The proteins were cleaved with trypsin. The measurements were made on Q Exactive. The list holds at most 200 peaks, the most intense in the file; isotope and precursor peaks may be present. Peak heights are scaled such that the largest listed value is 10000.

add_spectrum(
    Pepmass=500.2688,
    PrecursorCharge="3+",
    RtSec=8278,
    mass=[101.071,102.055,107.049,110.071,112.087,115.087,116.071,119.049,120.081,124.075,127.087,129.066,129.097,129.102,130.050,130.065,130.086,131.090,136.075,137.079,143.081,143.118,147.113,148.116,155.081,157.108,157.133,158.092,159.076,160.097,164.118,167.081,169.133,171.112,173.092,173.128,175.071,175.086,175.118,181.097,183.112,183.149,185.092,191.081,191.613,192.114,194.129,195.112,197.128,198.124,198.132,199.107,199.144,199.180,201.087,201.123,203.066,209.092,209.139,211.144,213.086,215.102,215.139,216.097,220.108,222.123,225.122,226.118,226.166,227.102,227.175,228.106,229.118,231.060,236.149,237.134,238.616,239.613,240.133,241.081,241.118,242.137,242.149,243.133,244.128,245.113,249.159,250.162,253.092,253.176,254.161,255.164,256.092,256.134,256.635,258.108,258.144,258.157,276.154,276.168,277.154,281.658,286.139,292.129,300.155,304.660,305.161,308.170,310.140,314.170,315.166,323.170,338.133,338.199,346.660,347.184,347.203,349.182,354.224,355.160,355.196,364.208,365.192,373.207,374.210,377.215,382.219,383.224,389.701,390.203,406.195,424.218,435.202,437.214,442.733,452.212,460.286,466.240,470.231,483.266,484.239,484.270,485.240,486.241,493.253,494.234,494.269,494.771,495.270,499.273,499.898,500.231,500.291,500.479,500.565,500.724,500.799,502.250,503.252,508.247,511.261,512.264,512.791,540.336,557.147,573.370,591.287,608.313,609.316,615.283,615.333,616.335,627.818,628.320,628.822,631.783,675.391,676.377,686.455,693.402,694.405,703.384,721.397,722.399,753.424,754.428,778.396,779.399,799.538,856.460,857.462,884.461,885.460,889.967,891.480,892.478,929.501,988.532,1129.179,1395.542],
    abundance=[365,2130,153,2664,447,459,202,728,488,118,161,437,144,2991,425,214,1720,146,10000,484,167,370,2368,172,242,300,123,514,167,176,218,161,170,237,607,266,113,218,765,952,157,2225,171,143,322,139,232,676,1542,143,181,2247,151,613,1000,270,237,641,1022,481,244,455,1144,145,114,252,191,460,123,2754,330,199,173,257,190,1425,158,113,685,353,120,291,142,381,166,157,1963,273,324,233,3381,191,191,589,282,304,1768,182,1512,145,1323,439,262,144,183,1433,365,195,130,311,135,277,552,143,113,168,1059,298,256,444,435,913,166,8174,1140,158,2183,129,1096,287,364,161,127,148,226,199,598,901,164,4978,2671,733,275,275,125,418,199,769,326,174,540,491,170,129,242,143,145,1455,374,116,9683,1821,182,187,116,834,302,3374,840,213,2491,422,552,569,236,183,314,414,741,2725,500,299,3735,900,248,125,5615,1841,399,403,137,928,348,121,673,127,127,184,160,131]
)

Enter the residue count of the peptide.
12 residues long.

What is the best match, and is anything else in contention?
RPQEPIYLEPEK, probability 99%

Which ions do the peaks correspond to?
| m/z | ion |
|---|---|
| 101.071 | immonium Q |
| 102.055 | immonium E |
| 112.087 | immonium R-NH3 |
| 129.102 | y1-H2O |
| 130.086 | y1-NH3 |
| 131.090 | y1-NH3 isotope |
| 136.075 | immonium Y |
| 137.079 | immonium Y isotope |
| 147.113 | y1 |
| 148.116 | y1 isotope |
| 183.149 | internal PI-CO |
| 191.613 | b3++ |
| 192.114 | b3++ isotope |
| 198.124 | internal PQ-CO |
| 199.107 | internal EP-CO |
| 209.092 | internal EP-H2O |
| 211.144 | internal PI |
| 215.139 | internal LE-CO |
| 225.122 | internal LE-H2O |
| 226.118 | internal PQ |
| 226.166 | a2 |
| 227.102 | internal EP |
| 228.106 | internal EP isotope |
| 236.149 | b2-H2O |
| 237.134 | b2-NH3 |
| 243.133 | internal LE |
| 249.159 | internal IY-CO |
| 250.162 | internal IY-CO isotope |
| 254.161 | b2 |
| 255.164 | b2 isotope |
| 256.134 | b4++ |
| 256.635 | b4++ isotope |
| 258.108 | internal QE |
| 258.144 | y2-H2O |
| 276.154 | y2 |
| 277.154 | internal IY |
| 304.660 | b5++ |
| 305.161 | b5++ isotope |
| 308.170 | y5++ |
| 354.224 | a3 |
| 355.160 | internal PQE |
| 355.196 | y3-H2O |
| 364.208 | b3-H2O |
| 365.192 | b3-NH3 |
| 373.207 | y3 |
| 374.210 | y3 isotope |
| 382.219 | b3 |
| 383.224 | b3 isotope |
| 389.701 | y6++ |
| 390.203 | y6++ isotope |
| 406.195 | internal YLE |
| 442.733 | b7++ |
| 452.212 | internal PQEP |
| 483.266 | a4 |
| 484.239 | y4-H2O |
| 484.270 | a4 isotope |
| 485.240 | y4-H2O isotope |
| 493.253 | b4-H2O |
| 494.234 | b4-NH3 |
| 494.771 | y8++ |
| 495.270 | y8++ isotope |
| 502.250 | y4 |
| 503.252 | internal EPIY |
| 511.261 | b4 |
| 512.264 | b4 isotope |
| 591.287 | b5-NH3 |
| 608.313 | b5 |
| 609.316 | b5 isotope |
| 615.333 | y5 |
| 616.335 | internal PIYLE |
| 693.402 | a6 |
| 694.405 | a6 isotope |
| 703.384 | b6-H2O |
| 721.397 | b6 |
| 722.399 | b6 isotope |
| 778.396 | y6 |
| 779.399 | y6 isotope |
| 856.460 | a7 |
| 857.462 | a7 isotope |
| 884.461 | b7 |
| 885.460 | b7 isotope |
| 891.480 | y7 |
| 892.478 | y7 isotope |
| 988.532 | y8 |

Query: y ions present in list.
y1, y2, y3, y4, y5, y6, y7 and y8.